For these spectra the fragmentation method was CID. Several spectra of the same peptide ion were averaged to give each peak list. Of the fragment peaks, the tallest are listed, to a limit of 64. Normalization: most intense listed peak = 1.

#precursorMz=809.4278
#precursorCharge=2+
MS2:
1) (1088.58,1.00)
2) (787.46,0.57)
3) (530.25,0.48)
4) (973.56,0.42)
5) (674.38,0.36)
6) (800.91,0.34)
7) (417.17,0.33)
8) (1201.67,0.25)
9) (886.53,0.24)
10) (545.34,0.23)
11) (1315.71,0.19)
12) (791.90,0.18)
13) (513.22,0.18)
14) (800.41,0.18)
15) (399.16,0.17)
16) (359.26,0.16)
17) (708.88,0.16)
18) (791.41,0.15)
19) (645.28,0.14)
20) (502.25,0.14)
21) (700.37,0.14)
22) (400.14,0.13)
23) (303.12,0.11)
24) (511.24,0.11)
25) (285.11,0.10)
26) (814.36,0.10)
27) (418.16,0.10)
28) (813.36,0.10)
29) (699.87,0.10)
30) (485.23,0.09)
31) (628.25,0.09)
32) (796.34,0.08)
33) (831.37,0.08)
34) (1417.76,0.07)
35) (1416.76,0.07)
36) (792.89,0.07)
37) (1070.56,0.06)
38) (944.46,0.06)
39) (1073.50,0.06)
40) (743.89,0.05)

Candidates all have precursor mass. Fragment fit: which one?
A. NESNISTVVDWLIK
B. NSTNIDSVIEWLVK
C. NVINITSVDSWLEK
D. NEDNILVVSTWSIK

B fits best. Counting the matched b and y ions gives 4 for A, 18 for B, 0 for C and 0 for D.

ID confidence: 99%
Ion assignments: 359.26 [y3], 545.34 [y4], 674.38 [y5], 787.46 [y6], 886.53 [y7], 973.56 [y8], 1088.58 [y9], 1201.67 [y10], 1315.71 [y11], 1416.76 [y12], 708.88 [y12^2+], 303.12 [b3], 417.17 [b4], 530.25 [b5], 645.28 [b6], 831.37 [b8], 944.46 [b9], 1073.50 [b10], 699.87 [y12-18^2+], 700.37 [y12-17^2+], 285.11 [b3-18], 399.16 [b4-18], 400.14 [b4-17], 513.22 [b5-17], 628.25 [b6-17], 813.36 [b8-18], 814.36 [b8-17], 502.25 [a5], 800.41 [p-18^2+], 800.91 [p-17^2+], 418.16 [b4 isotope], 1417.76 [y12 isotope]